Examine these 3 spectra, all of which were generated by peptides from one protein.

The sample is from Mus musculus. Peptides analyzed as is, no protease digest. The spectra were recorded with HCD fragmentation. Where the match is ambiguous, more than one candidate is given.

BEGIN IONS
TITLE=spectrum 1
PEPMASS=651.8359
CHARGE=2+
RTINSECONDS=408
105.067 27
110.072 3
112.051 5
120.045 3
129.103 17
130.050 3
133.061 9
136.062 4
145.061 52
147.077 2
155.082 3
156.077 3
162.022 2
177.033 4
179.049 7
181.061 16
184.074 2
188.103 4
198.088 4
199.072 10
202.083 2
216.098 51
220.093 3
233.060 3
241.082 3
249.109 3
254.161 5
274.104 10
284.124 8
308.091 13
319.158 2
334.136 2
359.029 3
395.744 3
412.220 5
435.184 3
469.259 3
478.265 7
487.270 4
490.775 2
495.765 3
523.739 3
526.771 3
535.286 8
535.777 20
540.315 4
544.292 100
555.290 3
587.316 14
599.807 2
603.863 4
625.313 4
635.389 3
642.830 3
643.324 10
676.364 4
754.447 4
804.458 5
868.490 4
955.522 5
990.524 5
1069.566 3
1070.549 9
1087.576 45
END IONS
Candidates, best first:
1. SQPGEKKLTGGSN (secure)
Fragment assignments: 544.29 = y11^2+, 145.06 = internal GS, 216.10 = b2, 1087.58 = y11, 535.78 = y11-17^2+, 643.32 = prec-17^2+, 199.07 = b2-17, 1070.55 = y11-17, 133.06 = y1, 535.29 = y11-18^2+, 284.12 = internal PGE, 804.46 = y8, 412.22 = internal PGEK, 990.52 = y10, 540.32 = internal PGEKK, 198.09 = b2-18, 188.10 = a2, 676.36 = y7, 868.49 = b8, 435.18 = y5, 220.09 = y2, 155.08 = internal PG, 1069.57 = y11-18, 642.83 = prec-18^2+, 495.77 = y10^2+, 334.14 = y4, 599.81 = y12-17^2+, 202.08 = y2-18

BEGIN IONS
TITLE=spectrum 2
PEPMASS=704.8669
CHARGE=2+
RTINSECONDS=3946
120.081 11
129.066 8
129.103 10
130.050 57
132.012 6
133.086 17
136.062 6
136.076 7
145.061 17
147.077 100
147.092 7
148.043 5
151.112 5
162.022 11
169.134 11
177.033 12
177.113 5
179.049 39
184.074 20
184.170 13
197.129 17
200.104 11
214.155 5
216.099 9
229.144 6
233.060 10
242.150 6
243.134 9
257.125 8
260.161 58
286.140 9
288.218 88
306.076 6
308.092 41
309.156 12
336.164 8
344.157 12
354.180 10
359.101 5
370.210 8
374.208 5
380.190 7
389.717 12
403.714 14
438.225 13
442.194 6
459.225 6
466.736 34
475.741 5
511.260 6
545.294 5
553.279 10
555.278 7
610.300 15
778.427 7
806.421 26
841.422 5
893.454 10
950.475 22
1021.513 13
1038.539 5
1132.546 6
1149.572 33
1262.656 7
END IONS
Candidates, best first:
1. PPNPFGPVSGAQIQ (secure)
Fragment assignments: 147.08 = y1, 260.16 = y2, 130.05 = y1-17, 1149.57 = b12, 806.42 = b8, 950.48 = b10, 610.30 = b6, 1021.51 = b11, 344.16 = internal SGAQ, 309.16 = b3, 120.08 = F immonium, 553.28 = b5, 893.45 = b9, 216.10 = internal SGA, 243.13 = y2-17, 257.13 = internal GAQ, 370.21 = y3-18, 129.07 = y1-18, 778.43 = a8, 1262.66 = b13, 1132.55 = b12-17, 242.15 = y2-18

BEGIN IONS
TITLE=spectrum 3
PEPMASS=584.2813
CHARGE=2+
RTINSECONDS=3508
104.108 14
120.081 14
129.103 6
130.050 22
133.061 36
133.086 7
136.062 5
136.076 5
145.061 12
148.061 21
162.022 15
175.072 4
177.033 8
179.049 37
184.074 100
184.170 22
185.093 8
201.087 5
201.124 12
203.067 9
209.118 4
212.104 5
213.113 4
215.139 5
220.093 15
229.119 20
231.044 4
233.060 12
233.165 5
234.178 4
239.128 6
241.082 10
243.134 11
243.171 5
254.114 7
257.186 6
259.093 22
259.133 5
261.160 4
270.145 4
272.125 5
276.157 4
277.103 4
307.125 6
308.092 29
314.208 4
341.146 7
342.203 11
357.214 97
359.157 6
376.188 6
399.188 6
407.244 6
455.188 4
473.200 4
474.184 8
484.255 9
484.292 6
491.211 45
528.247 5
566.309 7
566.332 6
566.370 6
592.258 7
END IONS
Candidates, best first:
1. IDIFSTPSSSN (secure)
Fragment assignments: 491.21 = y5, 133.06 = y1, 229.12 = b2, 220.09 = y2, 120.08 = F immonium, 201.12 = a2, 342.20 = b3, 203.07 = y2-17, 474.18 = y5-17, 254.11 = internal PSS-18, 592.26 = y6, 307.13 = y3, 376.19 = internal DIF, 359.16 = internal PSSS, 272.13 = internal PSS, 314.21 = a3, 473.20 = y5-18

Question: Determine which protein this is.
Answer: Phosphatidylinositol-binding clathrin assembly protein (Picalm, Q7M6Y3).

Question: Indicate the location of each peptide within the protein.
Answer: IDIFSTPSSSN (374-384), SQPGEKKLTGGSN (565-577), PPNPFGPVSGAQIQ (645-658).

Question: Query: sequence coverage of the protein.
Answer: The protein has 660 residues and they cover 38 of them (6%).